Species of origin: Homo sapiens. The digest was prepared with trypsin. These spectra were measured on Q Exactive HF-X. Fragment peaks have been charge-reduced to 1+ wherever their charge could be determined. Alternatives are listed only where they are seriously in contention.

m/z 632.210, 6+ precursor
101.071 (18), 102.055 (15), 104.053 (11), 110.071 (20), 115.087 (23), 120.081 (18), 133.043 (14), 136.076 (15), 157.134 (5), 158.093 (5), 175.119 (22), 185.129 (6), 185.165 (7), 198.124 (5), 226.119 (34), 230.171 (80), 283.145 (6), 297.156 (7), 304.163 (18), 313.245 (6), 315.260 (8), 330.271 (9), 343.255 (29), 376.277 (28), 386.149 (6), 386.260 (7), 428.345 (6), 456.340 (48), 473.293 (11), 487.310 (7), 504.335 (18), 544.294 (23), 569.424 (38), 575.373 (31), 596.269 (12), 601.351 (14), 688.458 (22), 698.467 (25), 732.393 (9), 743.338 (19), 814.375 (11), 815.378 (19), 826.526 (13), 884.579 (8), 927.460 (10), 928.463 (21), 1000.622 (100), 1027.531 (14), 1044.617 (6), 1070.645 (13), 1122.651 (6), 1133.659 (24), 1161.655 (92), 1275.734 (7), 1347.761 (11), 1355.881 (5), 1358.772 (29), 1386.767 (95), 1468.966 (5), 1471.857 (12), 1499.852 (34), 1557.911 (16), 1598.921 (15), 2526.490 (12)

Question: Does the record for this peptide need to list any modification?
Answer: Yes, it bears a TMT 6/10/11-plex tag on the N-terminus, a TMT 6/10/11-plex tag on K8, a TMT 6/10/11-plex tag on K18 and a TMT 6/10/11-plex tag on K25.

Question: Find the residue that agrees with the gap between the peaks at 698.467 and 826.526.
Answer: A difference of 128.059 is observed; it matches glutamine (Q), residue mass 128.059.

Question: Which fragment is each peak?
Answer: 376.277 (y(1) +K[TMT6plex]) | 504.335 (y(2) +Q) | 575.373 (y(3) +A) | 688.458 (y(4) +I) | 884.579 (y(6) +PV) | 1355.881 (y(8) +K[TMT6plex]N) | 1468.966 (y(9) +L) | 343.255 (b(1) +[TMT6plex]-L) | 456.340 (b(2) +I) | 569.424 (b(3) +L) | 698.467 (b(4) +E) | 826.526 (b(5) +Q) | 1557.911 (b(9)) | 487.310 (y(2)-17) | 1598.921 (b(22)-17^2) | 315.260 (a(1)) | 428.345 (a(2)) | 297.156 (int(PQA)) | 601.351 (int(QK[TMT6plex]D)) | 732.393 (int(MQK[TMT6plex]D)) | 101.071 (immonium Q) | 102.055 (immonium E) | 104.053 (immonium M) | 110.071 (immonium H) | 230.171 (whole tag)

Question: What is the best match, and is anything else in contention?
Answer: [TMT6plex]-LILEQMQK[TMT6plex]DPQALSEHLK[TMT6plex]NPVIAQK[TMT6plex] 99%